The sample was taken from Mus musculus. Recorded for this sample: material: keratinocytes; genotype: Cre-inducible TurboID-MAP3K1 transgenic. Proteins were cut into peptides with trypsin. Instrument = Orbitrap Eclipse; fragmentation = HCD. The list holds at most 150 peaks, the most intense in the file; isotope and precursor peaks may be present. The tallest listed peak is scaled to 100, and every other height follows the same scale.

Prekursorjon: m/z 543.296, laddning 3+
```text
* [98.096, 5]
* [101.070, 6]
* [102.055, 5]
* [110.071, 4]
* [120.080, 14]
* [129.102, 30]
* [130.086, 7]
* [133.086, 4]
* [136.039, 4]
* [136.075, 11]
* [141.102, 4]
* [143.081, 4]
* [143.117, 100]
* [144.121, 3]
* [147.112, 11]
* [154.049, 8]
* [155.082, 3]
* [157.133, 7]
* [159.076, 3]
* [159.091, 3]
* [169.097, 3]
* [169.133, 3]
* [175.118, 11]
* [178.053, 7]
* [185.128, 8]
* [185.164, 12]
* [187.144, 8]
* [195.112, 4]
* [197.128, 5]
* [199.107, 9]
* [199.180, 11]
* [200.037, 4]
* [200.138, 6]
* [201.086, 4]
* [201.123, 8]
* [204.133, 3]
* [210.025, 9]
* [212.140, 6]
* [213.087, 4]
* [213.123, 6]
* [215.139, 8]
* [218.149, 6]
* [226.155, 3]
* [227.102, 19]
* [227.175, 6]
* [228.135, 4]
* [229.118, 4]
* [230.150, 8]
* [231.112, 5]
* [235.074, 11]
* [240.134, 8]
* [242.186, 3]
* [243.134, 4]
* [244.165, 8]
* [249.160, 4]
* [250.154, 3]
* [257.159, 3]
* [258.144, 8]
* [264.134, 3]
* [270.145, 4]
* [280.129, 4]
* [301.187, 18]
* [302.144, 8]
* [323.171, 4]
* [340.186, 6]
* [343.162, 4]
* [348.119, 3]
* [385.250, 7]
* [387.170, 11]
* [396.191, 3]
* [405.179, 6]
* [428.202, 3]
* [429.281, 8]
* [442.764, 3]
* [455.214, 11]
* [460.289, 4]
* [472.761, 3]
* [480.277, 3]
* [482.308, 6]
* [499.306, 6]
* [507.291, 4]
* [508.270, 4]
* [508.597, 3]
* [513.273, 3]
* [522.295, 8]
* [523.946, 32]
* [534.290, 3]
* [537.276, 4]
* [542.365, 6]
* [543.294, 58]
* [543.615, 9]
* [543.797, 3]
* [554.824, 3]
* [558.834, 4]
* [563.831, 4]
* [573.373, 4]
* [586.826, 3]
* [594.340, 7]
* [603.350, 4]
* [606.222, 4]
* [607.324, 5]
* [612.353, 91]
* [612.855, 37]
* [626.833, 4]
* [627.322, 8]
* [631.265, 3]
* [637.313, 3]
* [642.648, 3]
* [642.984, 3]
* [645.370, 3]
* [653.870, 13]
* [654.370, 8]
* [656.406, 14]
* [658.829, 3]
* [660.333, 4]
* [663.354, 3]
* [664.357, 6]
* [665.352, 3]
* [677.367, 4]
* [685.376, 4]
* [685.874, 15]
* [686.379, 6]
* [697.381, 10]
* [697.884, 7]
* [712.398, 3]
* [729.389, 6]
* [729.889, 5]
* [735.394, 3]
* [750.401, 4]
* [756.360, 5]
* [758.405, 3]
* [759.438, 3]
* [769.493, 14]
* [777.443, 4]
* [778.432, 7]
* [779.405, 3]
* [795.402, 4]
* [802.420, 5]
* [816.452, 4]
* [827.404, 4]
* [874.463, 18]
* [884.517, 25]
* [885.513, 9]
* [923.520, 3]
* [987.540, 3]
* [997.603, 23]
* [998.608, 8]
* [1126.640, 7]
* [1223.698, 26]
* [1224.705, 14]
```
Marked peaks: 147.112 y1, 244.165 y2, 301.187 y3, 429.281 y4, 656.406 y6, 769.493 y7, 385.250 y7^2, 884.517 y8, 442.764 y8^2, 997.603 y9, 499.306 y9^2, 1126.640 y10, 563.831 y10^2, 1223.698 y11, 612.353 y11^2, 685.874 y12^2, 729.389 y13^2, 258.144 b2, 405.179 b3, 129.102 y1-H2O, 130.086 y1-NH3, 226.155 y2-H2O, 554.824 y10-H2O^2, 603.350 y11-H2O^2, 653.870 y12-CH4SO^2, 240.134 b2-H2O, 387.170 b3-H2O, 143.117 a1, 230.150 a2, 543.294 precursor^3, 155.082 int. GP, 199.107 int. PE-CO, 200.138 int. LN-CO, 201.123 int. ID-CO, 215.139 int. EI-CO, 227.102 int. PE, 228.135 int. LN, 229.118 int. ID, 235.074 int. SM(ox), 242.186 int. LK, 243.134 int. EI, 340.186 int. PEI, 343.162 int. DLN, 455.214 int. PEID, 102.055 imm(E), 144.121 a1 13C, 612.855 y11^2 13C, 654.370 y12-CH4SO^2 13C, 686.379 y12^2 13C, 729.889 y13^2 13C, 885.513 y8 13C, 998.608 y9 13C, 1224.705 y11 13C
Top hit: (cam)-ISM(ox)PEIDLNLKGPK
Reliability: 85%
Modified residues: carbamidomethylation on the N-terminus and oxidation on M3
Formula: C71H122N18O23S
Calculated mass: 1626.8651 Da
Share of listed intensity explained: 59%
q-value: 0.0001
Protein match: AHNAK nucleoprotein (Ahnak, E9Q616)
Taxon: Mus musculus